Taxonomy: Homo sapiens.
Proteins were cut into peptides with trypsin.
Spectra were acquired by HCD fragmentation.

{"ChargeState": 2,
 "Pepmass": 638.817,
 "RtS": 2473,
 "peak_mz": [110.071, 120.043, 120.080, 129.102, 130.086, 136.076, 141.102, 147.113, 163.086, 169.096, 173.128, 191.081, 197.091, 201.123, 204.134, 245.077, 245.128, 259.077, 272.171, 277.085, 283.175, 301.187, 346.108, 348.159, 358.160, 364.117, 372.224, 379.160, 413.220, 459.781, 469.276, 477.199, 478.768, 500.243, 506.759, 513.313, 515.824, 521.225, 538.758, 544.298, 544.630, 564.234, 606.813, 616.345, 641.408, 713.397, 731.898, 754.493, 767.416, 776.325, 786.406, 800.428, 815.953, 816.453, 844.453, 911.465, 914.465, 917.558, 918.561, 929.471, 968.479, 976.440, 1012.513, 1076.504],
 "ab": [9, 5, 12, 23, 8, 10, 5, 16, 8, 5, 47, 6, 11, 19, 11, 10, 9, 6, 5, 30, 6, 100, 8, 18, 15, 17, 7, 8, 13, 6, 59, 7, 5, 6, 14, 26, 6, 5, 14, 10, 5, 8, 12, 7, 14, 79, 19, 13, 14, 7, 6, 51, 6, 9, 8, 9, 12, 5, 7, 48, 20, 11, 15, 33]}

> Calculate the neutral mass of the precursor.
1275.619 Da, from (m/z − 1.00728) × 2.

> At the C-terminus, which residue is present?
Residue: lysine (K).

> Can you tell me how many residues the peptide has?
12 residues long.

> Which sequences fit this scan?
SLM(+15.99)ESPFPAPGK
Confidence: confident

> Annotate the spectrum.
  120.080 immonium F
  129.102 y1-H2O
  130.086 y1-NH3
  141.102 internal PA-CO
  147.113 y1
  169.096 internal PA
  173.128 a2
  201.123 b2
  204.134 y2
  245.128 internal PF
  259.077 internal M(+15.99)E-H2O
  277.085 internal M(+15.99)E
  283.175 y3-H2O
  301.187 y3
  346.108 internal M(+15.99)ES-H2O
  348.159 b3
  364.117 internal M(+15.99)ES
  372.224 y4
  413.220 internal PFPA
  469.276 y5
  477.199 b4
  506.759 y10-CH4SO++
  538.758 y10++
  564.234 b5
  606.813 precursor-CH4SO++
  616.345 y6
  713.397 y7
  800.428 y8
  911.465 y9-H2O
  929.471 y9
  976.440 b9
  1012.513 y10-CH4SO
  1076.504 y10

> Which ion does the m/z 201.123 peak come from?
What appears at m/z 201.123 is b2, namely the first 2 residues (SL), charge 1+.

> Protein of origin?
DENN domain-containing protein 2B (DENND2B, P78524), residues 832 to 843.

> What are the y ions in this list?
y1, y2, y3, y4, y5, y6, y7, y8, y9 and y10.